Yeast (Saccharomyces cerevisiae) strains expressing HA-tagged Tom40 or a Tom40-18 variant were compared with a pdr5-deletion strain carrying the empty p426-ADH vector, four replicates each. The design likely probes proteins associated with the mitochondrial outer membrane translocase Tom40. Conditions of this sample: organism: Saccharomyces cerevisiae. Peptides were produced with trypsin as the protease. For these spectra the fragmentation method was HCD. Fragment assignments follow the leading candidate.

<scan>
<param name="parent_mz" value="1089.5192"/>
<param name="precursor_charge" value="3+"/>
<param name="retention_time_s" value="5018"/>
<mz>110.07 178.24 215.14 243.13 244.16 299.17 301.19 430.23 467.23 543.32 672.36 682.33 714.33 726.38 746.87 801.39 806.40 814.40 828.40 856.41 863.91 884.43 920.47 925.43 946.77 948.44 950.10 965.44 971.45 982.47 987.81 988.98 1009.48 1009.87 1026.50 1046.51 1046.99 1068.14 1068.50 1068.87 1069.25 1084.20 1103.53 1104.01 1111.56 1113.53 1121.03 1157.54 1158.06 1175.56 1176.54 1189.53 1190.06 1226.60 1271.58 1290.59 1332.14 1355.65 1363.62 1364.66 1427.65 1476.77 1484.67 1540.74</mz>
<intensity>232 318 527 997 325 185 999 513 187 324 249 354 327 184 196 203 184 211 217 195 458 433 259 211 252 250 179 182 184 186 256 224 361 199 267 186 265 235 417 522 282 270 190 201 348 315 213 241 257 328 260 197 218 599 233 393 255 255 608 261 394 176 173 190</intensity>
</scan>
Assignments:
- 244.16: y2 +PK
- 301.19: y3 +G
- 430.23: y4 +E
- 543.32: y5 +I
- 672.36: y6 +E
- 801.39: y7 +E
- 948.44: y8 +M[Oxidation]
- 1175.56: y10 +NI
- 1290.59: y11 +D
- 1427.65: y12 +H
- 714.33: y12 2+
- 1540.74: y13 +L
- 806.40: y14 2+ +A
- 1121.03: y19 2+
- 1363.62: y23 2+
- 243.13: b2 +LE
- 726.38: b7
- 1026.50: b9 +YH
- 1113.53: b10 +S
- 1226.60: b11 +I
- 1355.65: b12 +E
- 746.87: b13 2+ +H
- 828.40: b14 2+ +Y
- 863.91: b15 2+ +A
- 920.47: b16 2+ +L
- 988.98: b17 2+ +H
- 1046.51: b18 2+ +D
- 1103.53: b19 2+ +N
- 884.43: y8-CH4SO
- 1111.56: y10-CH4SO
- 1157.54: y10-H2O
- 682.33: y12-CH4SO 2+
- 1068.50: y18-H2O 2+
- 1009.48: b9-NH3
- 215.14: a2
- 299.17: int LGQ
- 110.07: imm. H
Proposed sequence: LELGQGQYHSIEHYALHDNIM[Oxidation]EEIEGPK
Conf.: 0.99
Could also be: n/a
Monoisotopic mass: 3265.5350 Da
Error: +0.2 ppm
Explained intensity: 67%
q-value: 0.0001
Neutral mass: 3265.536 Da